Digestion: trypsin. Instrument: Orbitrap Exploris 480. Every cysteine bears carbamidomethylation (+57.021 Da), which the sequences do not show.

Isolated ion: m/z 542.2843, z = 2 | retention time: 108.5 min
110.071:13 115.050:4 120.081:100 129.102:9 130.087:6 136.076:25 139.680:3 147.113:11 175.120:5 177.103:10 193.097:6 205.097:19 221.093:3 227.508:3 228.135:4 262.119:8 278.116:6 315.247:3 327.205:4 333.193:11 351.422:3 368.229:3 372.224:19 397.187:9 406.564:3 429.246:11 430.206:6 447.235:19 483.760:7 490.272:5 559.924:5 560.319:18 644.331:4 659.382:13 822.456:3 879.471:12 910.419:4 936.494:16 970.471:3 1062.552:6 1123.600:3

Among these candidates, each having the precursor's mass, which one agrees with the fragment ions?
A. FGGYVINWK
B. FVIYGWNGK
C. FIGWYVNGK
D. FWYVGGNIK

The peptide is FGGYVINWK (A). b and y ions that find a matching peak: 10 for A, 2 for B, 2 for C and 2 for D.

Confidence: 0.99
Peak assignments: 147.11 y1 | 333.19 y2 | 447.24 y3 | 560.32 y4 | 659.38 y5 | 822.46 y6 | 879.47 y7 | 936.49 y8 | 205.10 b2 | 262.12 b3 | 129.10 y1-H2O | 130.09 y1-NH3 | 430.21 y3-NH3 | 177.10 a2 | 115.05 internal-GG | 193.10 internal-GY-CO | 221.09 internal-GY | 228.14 internal-IN | 278.12 internal-GGY | 327.21 internal-VIN | 120.08 F immonium | 136.08 Y immonium